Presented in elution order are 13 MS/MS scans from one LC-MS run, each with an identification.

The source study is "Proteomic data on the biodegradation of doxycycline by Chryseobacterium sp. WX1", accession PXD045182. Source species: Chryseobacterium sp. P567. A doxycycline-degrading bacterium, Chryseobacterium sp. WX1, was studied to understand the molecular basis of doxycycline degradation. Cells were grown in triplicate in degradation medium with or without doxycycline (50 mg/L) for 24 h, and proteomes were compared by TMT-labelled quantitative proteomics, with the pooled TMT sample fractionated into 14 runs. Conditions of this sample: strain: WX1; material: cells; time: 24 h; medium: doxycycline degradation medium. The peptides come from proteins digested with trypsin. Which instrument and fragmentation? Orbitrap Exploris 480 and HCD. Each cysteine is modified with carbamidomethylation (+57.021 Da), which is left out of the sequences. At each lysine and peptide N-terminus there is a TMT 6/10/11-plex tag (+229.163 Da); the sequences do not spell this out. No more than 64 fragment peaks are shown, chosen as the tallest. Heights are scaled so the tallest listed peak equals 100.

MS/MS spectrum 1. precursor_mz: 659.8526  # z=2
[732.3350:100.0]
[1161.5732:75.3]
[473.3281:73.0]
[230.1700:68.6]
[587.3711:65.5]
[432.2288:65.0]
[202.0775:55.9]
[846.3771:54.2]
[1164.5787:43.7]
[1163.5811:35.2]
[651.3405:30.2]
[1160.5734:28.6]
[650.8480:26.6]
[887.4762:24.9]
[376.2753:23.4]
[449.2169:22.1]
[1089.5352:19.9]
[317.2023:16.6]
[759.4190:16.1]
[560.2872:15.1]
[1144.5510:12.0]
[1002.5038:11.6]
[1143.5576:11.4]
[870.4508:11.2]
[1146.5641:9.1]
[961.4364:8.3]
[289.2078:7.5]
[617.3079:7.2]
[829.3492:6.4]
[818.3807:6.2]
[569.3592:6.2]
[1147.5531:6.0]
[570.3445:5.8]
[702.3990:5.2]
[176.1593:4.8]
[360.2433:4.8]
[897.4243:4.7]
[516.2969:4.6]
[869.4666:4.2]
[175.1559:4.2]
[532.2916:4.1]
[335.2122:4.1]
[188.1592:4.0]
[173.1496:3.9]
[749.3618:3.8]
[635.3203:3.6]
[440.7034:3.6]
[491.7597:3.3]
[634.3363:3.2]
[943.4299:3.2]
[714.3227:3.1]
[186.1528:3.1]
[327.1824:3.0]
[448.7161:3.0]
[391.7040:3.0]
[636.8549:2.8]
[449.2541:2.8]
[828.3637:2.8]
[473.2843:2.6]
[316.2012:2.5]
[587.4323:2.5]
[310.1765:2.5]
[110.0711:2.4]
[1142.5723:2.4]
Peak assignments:
376.2753  y1
473.3281  y2
587.3711  y3
702.3990  y4
759.4190  y5
887.4762  y6
1002.5038  y7
317.2023  b1
432.2288  b2
560.2872  b3
617.3079  b4
732.3350  b5
846.3771  b6
943.4299  b7
569.3592  y3-H2O
570.3445  y3-NH3
869.4666  y6-H2O
870.4508  y6-NH3
714.3227  b5-H2O
828.3637  b6-H2O
829.3492  b6-NH3
289.2078  a1
532.2916  a3
818.3807  a6
650.8480  precursor-H2O^2
651.3405  precursor-NH3^2
230.1700  tag ion
Putative peptide: SDQGDNPK, probability 99%

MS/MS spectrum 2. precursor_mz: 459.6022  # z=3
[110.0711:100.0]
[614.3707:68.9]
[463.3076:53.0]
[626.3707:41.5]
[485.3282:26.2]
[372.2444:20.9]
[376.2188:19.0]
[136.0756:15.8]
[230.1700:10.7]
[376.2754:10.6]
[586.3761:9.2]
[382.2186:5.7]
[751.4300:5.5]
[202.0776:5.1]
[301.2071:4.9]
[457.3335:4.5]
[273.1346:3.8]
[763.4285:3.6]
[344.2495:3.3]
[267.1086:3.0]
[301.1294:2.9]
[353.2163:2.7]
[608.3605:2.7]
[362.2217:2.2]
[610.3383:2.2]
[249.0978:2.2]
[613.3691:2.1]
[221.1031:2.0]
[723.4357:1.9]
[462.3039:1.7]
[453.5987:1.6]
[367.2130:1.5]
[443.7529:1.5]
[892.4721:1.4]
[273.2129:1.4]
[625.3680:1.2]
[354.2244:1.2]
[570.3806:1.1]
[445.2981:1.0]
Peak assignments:
376.2754  y1
463.3076  y2
626.3707  y3
763.4285  y4
382.2186  y4^2
892.4721  y5
301.2071  b1
372.2444  b2
485.3282  b3
614.3707  b4
751.4300  b5
376.2188  b5^2
445.2981  y2-H2O
608.3605  y3-H2O
367.2130  b5-H2O^2
273.2129  a1
344.2495  a2
457.3335  a3
586.3761  a4
723.4357  a5
453.5987  precursor-H2O^3
249.0978  internal EH-H2O
267.1086  internal EH
273.1346  internal HY-CO
301.1294  internal HY
110.0711  imm H
136.0756  imm Y
230.1700  tag ion
Putative peptide: AAIEHYSK, probability 99%

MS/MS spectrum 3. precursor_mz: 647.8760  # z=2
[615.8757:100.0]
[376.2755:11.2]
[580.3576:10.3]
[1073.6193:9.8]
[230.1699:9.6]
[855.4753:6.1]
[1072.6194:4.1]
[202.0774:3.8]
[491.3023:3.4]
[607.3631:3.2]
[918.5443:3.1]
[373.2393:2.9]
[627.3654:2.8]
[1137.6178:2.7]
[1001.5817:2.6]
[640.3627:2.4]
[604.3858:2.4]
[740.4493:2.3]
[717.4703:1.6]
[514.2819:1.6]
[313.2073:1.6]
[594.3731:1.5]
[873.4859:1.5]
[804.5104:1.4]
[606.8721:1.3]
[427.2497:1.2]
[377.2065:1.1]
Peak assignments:
376.2755  y1
491.3023  y2
604.3858  y3
717.4703  y4
918.5443  y6
377.2065  b1
427.2497  b2-CH4SO
514.2819  b3-CH4SO
627.3654  b4-CH4SO
740.4493  b5-CH4SO
855.4753  b6-CH4SO
615.8757  precursor-CH4SO^2
230.1699  tag ion
Putative peptide: M[Oxidation]NSLIDK, probability 90%

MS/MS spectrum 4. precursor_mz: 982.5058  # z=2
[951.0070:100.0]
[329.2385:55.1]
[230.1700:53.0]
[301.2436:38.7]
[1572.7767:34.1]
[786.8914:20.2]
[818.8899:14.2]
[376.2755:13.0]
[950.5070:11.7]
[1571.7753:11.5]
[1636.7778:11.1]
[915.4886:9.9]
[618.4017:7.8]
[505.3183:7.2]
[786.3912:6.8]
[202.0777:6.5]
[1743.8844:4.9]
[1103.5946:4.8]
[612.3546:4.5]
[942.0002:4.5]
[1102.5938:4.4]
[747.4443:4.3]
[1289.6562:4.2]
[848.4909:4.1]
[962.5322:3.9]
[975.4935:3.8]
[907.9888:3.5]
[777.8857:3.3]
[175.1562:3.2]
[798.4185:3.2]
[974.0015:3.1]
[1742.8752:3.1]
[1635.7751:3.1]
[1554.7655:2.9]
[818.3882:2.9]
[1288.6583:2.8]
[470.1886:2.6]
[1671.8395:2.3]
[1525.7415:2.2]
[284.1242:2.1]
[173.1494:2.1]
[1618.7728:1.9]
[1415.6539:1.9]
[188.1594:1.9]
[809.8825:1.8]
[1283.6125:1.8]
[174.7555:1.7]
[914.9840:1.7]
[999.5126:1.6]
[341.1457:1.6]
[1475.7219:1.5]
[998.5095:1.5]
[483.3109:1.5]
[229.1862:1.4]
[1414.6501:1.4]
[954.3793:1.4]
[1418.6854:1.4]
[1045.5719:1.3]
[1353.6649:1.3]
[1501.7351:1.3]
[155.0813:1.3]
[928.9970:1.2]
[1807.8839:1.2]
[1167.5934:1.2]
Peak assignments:
376.2755  y1
505.3183  y2
618.4017  y3
747.4443  y4
848.4909  y5
962.5322  y6
1635.7751  y13
818.3882  y13^2
329.2385  b1
483.3109  b3
612.3546  b4
798.4185  b6
1045.5719  y7-CH4SO
1102.5938  y8-CH4SO
1288.6583  y10-CH4SO
1571.7753  y13-CH4SO
786.3912  y13-CH4SO^2
809.8825  y13-NH3^2
301.2436  a1
950.5070  precursor-CH4SO^2
284.1242  internal PGE
341.1457  internal PGEG
470.1886  internal PGEGE
230.1700  tag ion
1103.5946  y8-CH4SO 13C
1289.6562  y10-CH4SO 13C
Putative peptide: VPGEGEGM[Oxidation]NTELEK, probability 98%

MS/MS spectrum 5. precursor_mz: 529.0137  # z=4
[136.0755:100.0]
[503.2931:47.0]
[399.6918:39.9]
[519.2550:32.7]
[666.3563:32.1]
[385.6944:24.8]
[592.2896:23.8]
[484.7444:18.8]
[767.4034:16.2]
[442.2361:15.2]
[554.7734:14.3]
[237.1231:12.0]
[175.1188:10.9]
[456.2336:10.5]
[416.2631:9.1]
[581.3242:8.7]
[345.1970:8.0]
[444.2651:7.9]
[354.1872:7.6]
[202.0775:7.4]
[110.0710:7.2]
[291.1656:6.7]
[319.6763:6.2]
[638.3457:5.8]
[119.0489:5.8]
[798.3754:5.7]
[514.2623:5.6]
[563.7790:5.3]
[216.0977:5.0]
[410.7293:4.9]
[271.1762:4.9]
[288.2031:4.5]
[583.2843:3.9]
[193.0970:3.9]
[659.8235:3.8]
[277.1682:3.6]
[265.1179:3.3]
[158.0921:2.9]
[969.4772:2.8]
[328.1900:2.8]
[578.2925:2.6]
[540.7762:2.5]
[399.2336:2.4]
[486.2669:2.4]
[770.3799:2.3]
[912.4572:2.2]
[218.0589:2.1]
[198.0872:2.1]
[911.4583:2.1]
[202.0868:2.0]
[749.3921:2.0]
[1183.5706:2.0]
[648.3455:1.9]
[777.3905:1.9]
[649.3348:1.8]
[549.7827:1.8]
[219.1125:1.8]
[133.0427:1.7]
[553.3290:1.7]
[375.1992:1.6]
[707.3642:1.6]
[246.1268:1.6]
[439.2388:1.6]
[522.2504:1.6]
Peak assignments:
175.1188  y1
288.2031  y2
416.2631  y3
503.2931  y4
666.3563  y5
767.4034  y6
345.1970  b1
444.2651  b2
581.3242  b3
291.1656  b3^2
638.3457  b4
319.6763  b4^2
798.3754  b5
399.6918  b5^2
911.4583  b6
456.2336  b6^2
484.7444  b7^2
563.7790  b9^2
1183.5706  b10
592.2896  b10^2
158.0921  y1-NH3
271.1762  y2-NH3
399.2336  y3-NH3
486.2669  y4-NH3
648.3455  y5-H2O
649.3348  y5-NH3
749.3921  y6-H2O
375.1992  y6-H2O^2
912.4572  y7-H2O
969.4772  y8-H2O
519.2550  b8-H2O^2
554.7734  b9-H2O^2
583.2843  b10-H2O^2
553.3290  a3
770.3799  a5
198.0872  internal SQ-H2O
216.0977  internal SQ
218.0589  internal GC
237.1231  internal YT-CO
265.1179  internal YT
110.0710  imm H
133.0427  imm C(cam)
136.0755  imm Y
Putative peptide: DVHGCIGSAGYTYSQLR, probability 99%

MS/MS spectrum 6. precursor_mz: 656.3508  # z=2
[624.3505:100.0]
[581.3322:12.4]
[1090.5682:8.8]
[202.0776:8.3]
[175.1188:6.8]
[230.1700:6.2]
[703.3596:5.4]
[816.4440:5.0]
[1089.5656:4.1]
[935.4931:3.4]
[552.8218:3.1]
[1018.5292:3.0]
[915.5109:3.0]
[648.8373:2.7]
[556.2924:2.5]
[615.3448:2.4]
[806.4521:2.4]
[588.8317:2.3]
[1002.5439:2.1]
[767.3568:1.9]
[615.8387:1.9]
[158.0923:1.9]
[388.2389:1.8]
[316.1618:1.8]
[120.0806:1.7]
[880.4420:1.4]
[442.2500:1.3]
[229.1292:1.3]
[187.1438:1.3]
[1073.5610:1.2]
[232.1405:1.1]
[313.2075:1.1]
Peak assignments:
175.1188  y1
806.4521  y7
935.4931  y8
767.3568  b4
880.4420  b5
158.0923  y1-NH3
229.1292  y2-NH3
316.1618  y3-NH3
442.2500  b2-CH4SO
556.2924  b3-CH4SO
703.3596  b4-CH4SO
816.4440  b5-CH4SO
915.5109  b6-CH4SO
1002.5439  b7-CH4SO
624.3505  precursor-CH4SO^2
120.0806  imm F
230.1700  tag ion
Putative peptide: M[Oxidation]ENFIVSAR, probability 90%

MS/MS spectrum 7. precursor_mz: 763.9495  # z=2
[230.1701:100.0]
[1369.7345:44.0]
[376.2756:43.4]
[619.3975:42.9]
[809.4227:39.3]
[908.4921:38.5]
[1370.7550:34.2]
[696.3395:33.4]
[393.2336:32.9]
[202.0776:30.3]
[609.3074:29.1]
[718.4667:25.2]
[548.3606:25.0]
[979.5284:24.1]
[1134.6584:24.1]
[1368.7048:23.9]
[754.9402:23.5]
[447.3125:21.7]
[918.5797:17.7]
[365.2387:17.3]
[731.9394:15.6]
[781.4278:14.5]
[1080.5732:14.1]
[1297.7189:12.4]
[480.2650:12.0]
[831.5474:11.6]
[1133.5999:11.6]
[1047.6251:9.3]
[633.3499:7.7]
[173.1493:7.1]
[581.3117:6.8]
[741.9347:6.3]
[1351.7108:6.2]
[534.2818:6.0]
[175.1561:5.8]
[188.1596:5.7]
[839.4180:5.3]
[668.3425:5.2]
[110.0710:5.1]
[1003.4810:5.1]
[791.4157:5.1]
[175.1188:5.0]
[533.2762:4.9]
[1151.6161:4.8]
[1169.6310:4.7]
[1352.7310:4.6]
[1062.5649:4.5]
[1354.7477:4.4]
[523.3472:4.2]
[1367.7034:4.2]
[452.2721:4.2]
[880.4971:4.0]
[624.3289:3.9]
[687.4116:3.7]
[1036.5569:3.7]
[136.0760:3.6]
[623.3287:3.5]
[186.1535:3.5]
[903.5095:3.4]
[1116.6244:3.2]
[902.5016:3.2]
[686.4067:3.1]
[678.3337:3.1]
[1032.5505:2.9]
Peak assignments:
376.2756  y1
447.3125  y2
548.3606  y3
619.3975  y4
718.4667  y5
831.5474  y6
918.5797  y7
1047.6251  y8
1134.6584  y9
393.2336  b1
480.2650  b2
609.3074  b3
696.3395  b4
809.4227  b5
908.4921  b6
979.5284  b7
1080.5732  b8
1151.6161  b9
678.3337  b4-H2O
791.4157  b5-H2O
1062.5649  b8-H2O
1133.5999  b9-H2O
365.2387  a1
452.2721  a2
581.3117  a3
668.3425  a4
781.4278  a5
880.4971  a6
754.9402  precursor-H2O^2
136.0760  imm Y
230.1701  tag ion
Putative peptide: YSESLVATAK, probability 90%

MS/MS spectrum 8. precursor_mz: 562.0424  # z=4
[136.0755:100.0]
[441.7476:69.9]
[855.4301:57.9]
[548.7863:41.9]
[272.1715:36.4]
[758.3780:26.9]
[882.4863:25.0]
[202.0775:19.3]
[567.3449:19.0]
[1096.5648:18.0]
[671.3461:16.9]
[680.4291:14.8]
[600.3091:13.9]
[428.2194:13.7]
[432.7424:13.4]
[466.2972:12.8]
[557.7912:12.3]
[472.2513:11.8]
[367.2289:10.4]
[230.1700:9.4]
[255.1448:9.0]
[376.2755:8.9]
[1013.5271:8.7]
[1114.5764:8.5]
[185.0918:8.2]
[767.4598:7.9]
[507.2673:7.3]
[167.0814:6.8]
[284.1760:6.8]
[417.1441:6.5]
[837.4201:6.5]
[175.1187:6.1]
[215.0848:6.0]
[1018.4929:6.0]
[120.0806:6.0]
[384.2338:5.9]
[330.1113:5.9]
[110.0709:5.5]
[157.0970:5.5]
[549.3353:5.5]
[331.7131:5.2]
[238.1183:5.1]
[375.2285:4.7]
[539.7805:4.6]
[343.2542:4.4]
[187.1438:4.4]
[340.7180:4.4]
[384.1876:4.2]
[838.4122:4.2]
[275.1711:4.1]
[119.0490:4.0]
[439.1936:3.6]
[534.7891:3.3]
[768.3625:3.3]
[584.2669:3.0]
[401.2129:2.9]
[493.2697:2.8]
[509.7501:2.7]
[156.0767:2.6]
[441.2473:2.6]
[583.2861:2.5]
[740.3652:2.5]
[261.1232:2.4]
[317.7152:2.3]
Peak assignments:
175.1187  y1
272.1715  y2
401.2129  y3
472.2513  y4
600.3091  y5
671.3461  y6
758.3780  y7
855.4301  y8
428.2194  y8^2
1018.4929  y9
509.7501  y9^2
367.2289  b1
466.2972  b2
567.3449  b3
284.1760  b3^2
680.4291  b4
340.7180  b4^2
767.4598  b5
384.2338  b5^2
882.4863  b6
441.7476  b6^2
1013.5271  b7
507.2673  b7^2
1114.5764  b8
557.7912  b8^2
255.1448  y2-NH3
384.1876  y3-NH3
583.2861  y5-NH3
740.3652  y7-H2O
837.4201  y8-H2O
838.4122  y8-NH3
549.3353  b3-H2O
275.1711  b3-H2O^2
331.7131  b4-H2O^2
375.2285  b5-H2O^2
432.7424  b6-H2O^2
1096.5648  b8-H2O
548.7863  b8-H2O^2
157.0970  internal PS-CO
167.0814  internal PS-H2O
185.0918  internal PS
261.1232  internal YP
584.2669  internal PSAQAE
110.0709  imm H
136.0755  imm Y
230.1700  tag ion
Putative peptide: HVTISDMTIYPSAQAEPR, probability 99%

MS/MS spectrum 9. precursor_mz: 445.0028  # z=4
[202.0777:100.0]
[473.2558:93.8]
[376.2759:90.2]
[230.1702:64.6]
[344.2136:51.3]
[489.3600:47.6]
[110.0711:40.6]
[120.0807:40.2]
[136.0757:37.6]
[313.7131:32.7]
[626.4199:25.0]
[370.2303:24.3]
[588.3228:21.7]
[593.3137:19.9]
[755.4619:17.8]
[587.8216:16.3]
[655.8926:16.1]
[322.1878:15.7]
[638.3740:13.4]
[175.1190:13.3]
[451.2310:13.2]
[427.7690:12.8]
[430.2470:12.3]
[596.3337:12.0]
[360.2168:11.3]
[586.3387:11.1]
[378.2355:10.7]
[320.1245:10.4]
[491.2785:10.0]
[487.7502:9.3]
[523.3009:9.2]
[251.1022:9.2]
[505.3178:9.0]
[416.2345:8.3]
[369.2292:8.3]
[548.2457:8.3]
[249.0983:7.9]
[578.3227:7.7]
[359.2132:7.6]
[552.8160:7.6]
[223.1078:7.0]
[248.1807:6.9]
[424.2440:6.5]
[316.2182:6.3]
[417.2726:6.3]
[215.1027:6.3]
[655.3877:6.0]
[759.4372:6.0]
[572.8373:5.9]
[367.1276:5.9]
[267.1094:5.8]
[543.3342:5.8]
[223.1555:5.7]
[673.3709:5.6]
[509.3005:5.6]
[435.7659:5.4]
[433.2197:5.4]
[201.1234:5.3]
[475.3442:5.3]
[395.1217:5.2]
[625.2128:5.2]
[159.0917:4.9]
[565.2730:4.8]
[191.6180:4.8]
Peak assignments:
376.2759  y1
489.3600  y2
626.4199  y3
313.7131  y3^2
755.4619  y4
378.2355  y4^2
427.7690  y5^2
509.3005  y6^2
552.8160  y7^2
596.3337  y8^2
344.2136  b1
473.2558  b2
586.3387  b3
673.3709  b4
369.2292  y4-H2O^2
587.8216  y8-NH3^2
316.2182  a1
201.1234  internal LS
223.1078  internal SY-CO
249.0983  internal EH-H2O
251.1022  internal SY
267.1094  internal EH
110.0711  imm H
136.0757  imm Y
230.1702  tag ion
588.3228  y8-NH3^2 13C
Putative peptide: NELSSYVEHLK, probability 99%

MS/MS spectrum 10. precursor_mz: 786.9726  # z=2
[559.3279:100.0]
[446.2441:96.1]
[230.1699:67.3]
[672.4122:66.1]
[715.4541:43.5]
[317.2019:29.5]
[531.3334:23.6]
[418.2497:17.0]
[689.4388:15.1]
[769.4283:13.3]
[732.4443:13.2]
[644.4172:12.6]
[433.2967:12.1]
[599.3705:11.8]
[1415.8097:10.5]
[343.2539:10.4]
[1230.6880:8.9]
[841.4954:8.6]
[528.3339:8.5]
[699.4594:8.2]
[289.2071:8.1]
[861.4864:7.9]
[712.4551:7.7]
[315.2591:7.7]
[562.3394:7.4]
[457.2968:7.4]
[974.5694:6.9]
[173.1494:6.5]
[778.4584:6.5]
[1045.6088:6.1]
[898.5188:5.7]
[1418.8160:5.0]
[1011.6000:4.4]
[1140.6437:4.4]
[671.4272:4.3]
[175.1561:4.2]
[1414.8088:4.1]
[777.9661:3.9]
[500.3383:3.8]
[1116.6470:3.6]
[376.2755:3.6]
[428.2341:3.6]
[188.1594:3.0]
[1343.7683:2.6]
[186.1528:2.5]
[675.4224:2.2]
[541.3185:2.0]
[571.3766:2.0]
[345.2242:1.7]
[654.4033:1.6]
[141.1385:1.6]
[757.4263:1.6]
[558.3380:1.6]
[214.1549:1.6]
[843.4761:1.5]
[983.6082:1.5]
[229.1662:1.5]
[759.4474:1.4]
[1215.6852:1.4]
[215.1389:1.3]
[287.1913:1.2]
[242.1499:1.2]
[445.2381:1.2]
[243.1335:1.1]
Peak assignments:
376.2755  y1
433.2967  y2
562.3394  y3
675.4224  y4
732.4443  y5
861.4864  y6
974.5694  y7
1045.6088  y8
1116.6470  y9
1230.6880  y10
343.2539  b1
457.2968  b2
528.3339  b3
599.3705  b4
712.4551  b5
841.4954  b6
898.5188  b7
1011.6000  b8
1140.6437  b9
843.4761  y6-H2O
315.2591  a1
500.3383  a3
571.3766  a4
983.6082  a8
777.9661  precursor-H2O^2
778.4584  precursor-NH3^2
230.1699  tag ion
Putative peptide: INAALEGIEGK, probability 99%

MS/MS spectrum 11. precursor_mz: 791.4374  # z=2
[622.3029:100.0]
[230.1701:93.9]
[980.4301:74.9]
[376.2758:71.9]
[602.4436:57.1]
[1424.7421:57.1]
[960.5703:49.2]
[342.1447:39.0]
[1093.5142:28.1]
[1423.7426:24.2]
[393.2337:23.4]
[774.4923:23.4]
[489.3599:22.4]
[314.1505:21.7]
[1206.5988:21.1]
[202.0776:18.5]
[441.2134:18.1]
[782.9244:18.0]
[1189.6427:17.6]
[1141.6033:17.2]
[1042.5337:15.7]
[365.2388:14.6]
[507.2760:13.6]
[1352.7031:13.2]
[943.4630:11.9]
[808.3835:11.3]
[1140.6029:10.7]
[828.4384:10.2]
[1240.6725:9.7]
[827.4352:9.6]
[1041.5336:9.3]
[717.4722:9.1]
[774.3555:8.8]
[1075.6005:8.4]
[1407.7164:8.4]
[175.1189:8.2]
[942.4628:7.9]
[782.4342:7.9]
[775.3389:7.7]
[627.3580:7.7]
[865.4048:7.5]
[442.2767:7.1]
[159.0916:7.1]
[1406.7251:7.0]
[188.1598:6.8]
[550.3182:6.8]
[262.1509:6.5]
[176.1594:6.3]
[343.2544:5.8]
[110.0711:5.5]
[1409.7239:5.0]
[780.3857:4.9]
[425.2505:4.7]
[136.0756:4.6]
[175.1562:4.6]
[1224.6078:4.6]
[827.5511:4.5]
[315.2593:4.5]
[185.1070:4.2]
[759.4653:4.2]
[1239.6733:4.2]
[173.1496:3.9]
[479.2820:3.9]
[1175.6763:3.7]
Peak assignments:
376.2758  y1
489.3599  y2
602.4436  y3
717.4722  y4
774.4923  y5
960.5703  y6
1075.6005  y7
1189.6427  y8
393.2337  b1
507.2760  b2
622.3029  b3
808.3835  b4
865.4048  b5
980.4301  b6
1093.5142  b7
1206.5988  b8
365.2388  a1
479.2820  a2
780.3857  a4
782.4342  precursor-H2O^2
782.9244  precursor-NH3^2
136.0756  imm Y
159.0916  imm W
230.1701  tag ion
Putative peptide: YNDWGDLIK, probability 99%

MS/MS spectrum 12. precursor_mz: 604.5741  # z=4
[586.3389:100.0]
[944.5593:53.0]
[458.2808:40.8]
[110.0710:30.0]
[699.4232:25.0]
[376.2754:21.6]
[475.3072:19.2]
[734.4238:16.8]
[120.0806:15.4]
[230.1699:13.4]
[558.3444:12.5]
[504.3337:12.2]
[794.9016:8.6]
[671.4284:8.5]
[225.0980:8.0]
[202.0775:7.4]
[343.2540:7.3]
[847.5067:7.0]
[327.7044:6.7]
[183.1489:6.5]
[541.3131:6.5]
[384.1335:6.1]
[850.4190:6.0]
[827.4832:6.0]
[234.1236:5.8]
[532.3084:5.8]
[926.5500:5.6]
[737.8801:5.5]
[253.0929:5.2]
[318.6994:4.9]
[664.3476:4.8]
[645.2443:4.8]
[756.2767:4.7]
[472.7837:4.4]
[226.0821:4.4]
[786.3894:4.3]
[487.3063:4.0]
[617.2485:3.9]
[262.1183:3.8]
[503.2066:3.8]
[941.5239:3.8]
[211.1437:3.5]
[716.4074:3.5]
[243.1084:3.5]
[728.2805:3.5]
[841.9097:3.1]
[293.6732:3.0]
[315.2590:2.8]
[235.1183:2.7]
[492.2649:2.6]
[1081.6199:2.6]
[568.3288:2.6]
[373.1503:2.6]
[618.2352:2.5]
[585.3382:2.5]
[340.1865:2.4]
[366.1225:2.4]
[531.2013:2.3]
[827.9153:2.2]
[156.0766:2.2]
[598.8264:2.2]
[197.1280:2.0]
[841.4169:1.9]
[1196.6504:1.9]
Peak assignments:
376.2754  y1
504.3337  y2
734.4238  y4
847.5067  y5
944.5593  y6
472.7837  y6^2
1081.6199  y7
541.3131  y7^2
1196.6504  y8
598.8264  y8^2
664.3476  y9^2
737.8801  y10^2
794.9016  y11^2
343.2540  b1
458.2808  b2
586.3389  b3
699.4232  b4
827.4832  b5
941.5239  b6
487.3063  y2-NH3
716.4074  y4-H2O
926.5500  y6-H2O
532.3084  y7-H2O^2
786.3894  y11-NH3^2
850.4190  y12-NH3^2
568.3288  b3-H2O
315.2590  a1
558.3444  a3
671.4284  a4
183.1489  internal PI-CO
211.1437  internal PI
225.0980  internal DH-CO
234.1236  internal NF-CO
235.1183  internal HP
243.1084  internal QN
253.0929  internal DH
262.1183  internal NF
340.1865  internal PIE
384.1335  internal MDH
531.2013  internal FMDH
110.0710  imm H
120.0806  imm F
230.1699  tag ion
Putative peptide: IDQIQNFMDHPIETQK, probability 99%

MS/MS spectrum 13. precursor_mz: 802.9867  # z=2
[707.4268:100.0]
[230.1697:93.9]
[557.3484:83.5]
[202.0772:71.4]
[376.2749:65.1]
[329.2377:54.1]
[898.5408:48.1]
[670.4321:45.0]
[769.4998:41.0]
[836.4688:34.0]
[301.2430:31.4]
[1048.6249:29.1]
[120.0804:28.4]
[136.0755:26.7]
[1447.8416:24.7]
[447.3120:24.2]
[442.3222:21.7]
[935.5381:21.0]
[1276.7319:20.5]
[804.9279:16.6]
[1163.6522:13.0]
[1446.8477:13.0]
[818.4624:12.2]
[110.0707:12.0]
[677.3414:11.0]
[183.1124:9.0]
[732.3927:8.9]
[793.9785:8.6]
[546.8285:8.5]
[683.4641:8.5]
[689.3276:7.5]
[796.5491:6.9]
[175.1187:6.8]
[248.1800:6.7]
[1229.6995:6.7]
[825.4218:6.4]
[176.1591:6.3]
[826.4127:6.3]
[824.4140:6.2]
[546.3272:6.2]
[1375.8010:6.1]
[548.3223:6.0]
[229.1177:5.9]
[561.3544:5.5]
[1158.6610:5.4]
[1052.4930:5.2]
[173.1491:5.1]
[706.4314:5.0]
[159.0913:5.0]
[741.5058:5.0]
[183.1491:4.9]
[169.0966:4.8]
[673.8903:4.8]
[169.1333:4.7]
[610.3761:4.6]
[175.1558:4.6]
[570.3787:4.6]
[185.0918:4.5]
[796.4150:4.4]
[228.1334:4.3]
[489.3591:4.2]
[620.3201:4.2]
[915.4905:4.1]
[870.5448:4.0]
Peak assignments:
376.2749  y1
447.3120  y2
610.3761  y3
707.4268  y4
836.4688  y5
935.5381  y6
1048.6249  y7
1163.6522  y8
1276.7319  y9
329.2377  b1
442.3222  b2
557.3484  b3
670.4321  b4
769.4998  b5
898.5408  b6
1158.6610  b8
1229.6995  b9
818.4624  y5-H2O
301.2430  a1
741.5058  a5
870.5448  a6
793.9785  precursor-H2O^2
229.1177  internal ID
136.0755  imm Y
230.1697  tag ion
Putative peptide: VIDLVEPYAK, probability 99%